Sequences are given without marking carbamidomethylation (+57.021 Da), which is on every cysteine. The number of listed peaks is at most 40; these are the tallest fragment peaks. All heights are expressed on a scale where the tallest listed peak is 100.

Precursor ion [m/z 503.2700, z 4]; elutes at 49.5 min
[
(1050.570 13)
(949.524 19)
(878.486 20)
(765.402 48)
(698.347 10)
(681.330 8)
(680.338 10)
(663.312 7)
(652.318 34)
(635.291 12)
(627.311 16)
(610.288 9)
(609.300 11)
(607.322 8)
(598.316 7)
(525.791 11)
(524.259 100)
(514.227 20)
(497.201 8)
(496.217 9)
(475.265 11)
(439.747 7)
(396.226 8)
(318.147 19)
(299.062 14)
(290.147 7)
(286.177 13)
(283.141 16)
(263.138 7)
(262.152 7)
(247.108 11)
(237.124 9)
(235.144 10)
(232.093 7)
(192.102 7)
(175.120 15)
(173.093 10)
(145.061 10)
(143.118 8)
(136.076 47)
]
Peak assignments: y1 +R = 175.120, y2 +D = 290.147, y4 +PH = 524.259, y5 +Q = 652.318, y6 +L = 765.402, y7 +L = 878.486, y7^2+ = 439.747, y8 +A = 949.524, y8^2+ = 475.265, y9 +T = 1050.570, y9^2+ = 525.791, y10^2+ +Y = 607.322, b2 +SG = 145.061, b3 +S = 232.093, b6 +PAN = 514.227, b7 +L = 627.311, b8 +A = 698.347, y5-NH3 = 635.291, y5-NH3^2+ = 318.147, y10-H2O^2+ = 598.316, b6-H2O = 496.217, b6-NH3 = 497.201, b7-H2O = 609.300, b7-NH3 = 610.288, b8-H2O = 680.338, int. TA = 173.093, int. VY-CO = 235.144, int. VY = 263.138, int. PAN = 283.141, int. TAL = 286.177, int. PANL = 396.226, Y immonium = 136.076
Candidate: SGSPANLAVYTALLQPHDR (confidence 0.90)
Modified residues: none | Chemical formula: C88H140N26O28 | Monoisotopic mass: 2009.0330 Da | Backbone bonds with an ion: 14 of 18 | From protein: Serine hydroxymethyltransferase, mitochondrial (SHMT2, P34897) | Protein's organism: Homo sapiens | Measured neutral mass: 2009.051 Da | Order not fixed by the main ion series: S1-G2, P4-N6, P16-H17

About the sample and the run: Sample: Homo sapiens. Fragmentation technique: HCD.